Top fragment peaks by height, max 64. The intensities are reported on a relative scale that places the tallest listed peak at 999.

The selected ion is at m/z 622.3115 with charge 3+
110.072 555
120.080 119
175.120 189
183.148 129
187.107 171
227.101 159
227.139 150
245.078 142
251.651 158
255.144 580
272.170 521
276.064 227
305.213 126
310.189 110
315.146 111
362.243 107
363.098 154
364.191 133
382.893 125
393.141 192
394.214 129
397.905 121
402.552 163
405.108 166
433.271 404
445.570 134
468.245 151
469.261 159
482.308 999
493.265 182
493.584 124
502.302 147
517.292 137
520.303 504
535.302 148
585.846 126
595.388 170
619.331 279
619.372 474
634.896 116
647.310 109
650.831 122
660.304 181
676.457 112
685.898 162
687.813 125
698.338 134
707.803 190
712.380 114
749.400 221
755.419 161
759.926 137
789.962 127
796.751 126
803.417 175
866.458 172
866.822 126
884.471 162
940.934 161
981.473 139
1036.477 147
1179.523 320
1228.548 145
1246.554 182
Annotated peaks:
| m/z | ion |
|---|---|
| 175.120 | y(1) +R |
| 272.170 | y(2) +P |
| 482.308 | y(4) +PL |
| 595.388 | y(5) +I |
| 755.419 | y(6) +C(+57.02) |
| 884.471 | y(7) +E |
| 1246.554 | y(10) +SC(+57.02)D |
| 433.271 | b(1) +(+304.21)-Q |
| 520.303 | b(2) +S |
| 619.372 | b(3) +V |
| 981.473 | b(6) +SC(+57.02)D |
| 255.144 | y(2)-NH3 |
| 866.458 | y(7)-H2O |
| 1228.548 | y(10)-H2O |
| 502.302 | b(2)-H2O |
| 363.098 | int(SC(+57.02)D) |
| 405.108 | int(C(+57.02)DE) |
| 305.213 | cleaved tag |
Leading candidate: (+304.21)-QSVSC(+57.02)DEC(+57.02)IPLPR
Estimated confidence: 0.99
Runners-up: nothing close
Modified residues: a TMTpro tag on the N-terminus, carbamidomethylation on C5 and carbamidomethylation on C8
Elemental formula: C71[13C]7H130N20[15N]2O26S2
Theoretical neutral mass: 1863.9144 Da
Error: -0.9 ppm
Explained intensity: 42%
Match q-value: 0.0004
Protein: Serine/threonine-protein phosphatase 2A activator (PTPA, Q15257)

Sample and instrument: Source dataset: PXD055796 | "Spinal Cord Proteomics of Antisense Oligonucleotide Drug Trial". Sample origin: Homo sapiens. The sample: run type: fraction series; material: spinal cord tissue; extract: high-pH reversed-phase peptide fraction; fraction: 58. The peptides come from proteins digested with trypsin. Spectra were recorded on Orbitrap Astral using HCD fragmentation.